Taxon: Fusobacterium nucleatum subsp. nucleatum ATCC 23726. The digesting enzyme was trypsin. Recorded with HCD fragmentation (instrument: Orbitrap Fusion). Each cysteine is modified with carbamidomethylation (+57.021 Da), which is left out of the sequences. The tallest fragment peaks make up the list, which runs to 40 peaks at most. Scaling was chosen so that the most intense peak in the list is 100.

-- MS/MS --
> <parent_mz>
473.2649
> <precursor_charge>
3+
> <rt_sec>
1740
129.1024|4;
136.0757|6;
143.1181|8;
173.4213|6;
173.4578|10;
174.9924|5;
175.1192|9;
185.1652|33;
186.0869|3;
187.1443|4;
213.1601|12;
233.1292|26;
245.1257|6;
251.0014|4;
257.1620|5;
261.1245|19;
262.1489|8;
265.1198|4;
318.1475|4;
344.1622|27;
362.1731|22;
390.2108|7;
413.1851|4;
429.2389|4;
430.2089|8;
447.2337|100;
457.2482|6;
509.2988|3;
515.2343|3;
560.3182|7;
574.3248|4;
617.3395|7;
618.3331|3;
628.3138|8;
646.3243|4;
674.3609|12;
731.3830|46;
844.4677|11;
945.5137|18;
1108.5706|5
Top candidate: VLPYTIGGGIGQSR (0.99)
Modified residues: none; Formula: C63H104N18O19; Calculated monoisotopic mass: 1416.7725 Da; Precursor mass error: +0.3 ppm; Protein: Aspartate--ammonia ligase (asnA, P58824); Protein positions: 279-292; Taxon: Fusobacterium nucleatum; Observed mass: 1416.773 Da
Labelled peaks: 136.0757 [Y immonium]; 175.1192 [y1]; 185.1652 [a2]; 186.0869 [internal-GQ]; 213.1601 [b2]; 233.1292 [internal-PY-CO]; 245.1257 [y2-NH3]; 261.1245 [internal-PY]; 262.1489 [y2]; 265.1198 [internal-YT]; 344.1622 [internal-PYT-H2O]; 362.1731 [internal-PYT]; 390.2108 [y3]; 430.2089 [y4-NH3]; 447.2337 [y4]; 560.3182 [y5]; 574.3248 [b5]; 617.3395 [y6]; 674.3609 [y7]; 731.3830 [y8]; 844.4677 [y9]; 945.5137 [y10]; 1108.5706 [y11]